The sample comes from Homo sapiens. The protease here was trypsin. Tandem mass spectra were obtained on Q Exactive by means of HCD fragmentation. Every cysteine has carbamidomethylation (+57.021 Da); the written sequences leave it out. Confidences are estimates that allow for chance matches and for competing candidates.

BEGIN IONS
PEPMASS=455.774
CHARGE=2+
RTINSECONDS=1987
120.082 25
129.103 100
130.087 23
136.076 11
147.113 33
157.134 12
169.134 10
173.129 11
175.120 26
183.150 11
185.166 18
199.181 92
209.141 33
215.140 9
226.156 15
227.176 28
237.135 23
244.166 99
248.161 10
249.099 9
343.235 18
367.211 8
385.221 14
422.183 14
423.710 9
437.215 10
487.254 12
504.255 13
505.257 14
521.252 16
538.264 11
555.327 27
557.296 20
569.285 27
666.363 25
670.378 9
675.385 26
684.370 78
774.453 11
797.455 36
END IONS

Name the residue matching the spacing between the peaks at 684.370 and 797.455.
They sit 113.085 apart, and that matches leucine or isoleucine (L/I) (residue mass 113.084).

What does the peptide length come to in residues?
A total of 8 residues.

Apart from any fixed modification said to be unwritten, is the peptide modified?
No, none to report.

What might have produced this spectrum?
- ILEVAHTK 99%

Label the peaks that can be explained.
y1: 147.113
y2: 248.161
y3: 385.221
y5: 555.327
y6: 684.370
y7: 797.455
b2: 227.176
y1-H2O: 129.103
y1-NH3: 130.087
y3-H2O: 367.211
y6-H2O: 666.363
a2: 199.181
int(EVAH): 437.215

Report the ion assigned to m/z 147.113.
The peak at m/z 147.113 comes from y1, that is, the last residue (K), charge 1+.

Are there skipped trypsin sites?
Zero.

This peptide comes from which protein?
Chromodomain-helicase-DNA-binding protein 6 (CHD6, Q8TD26), residues 380 to 387.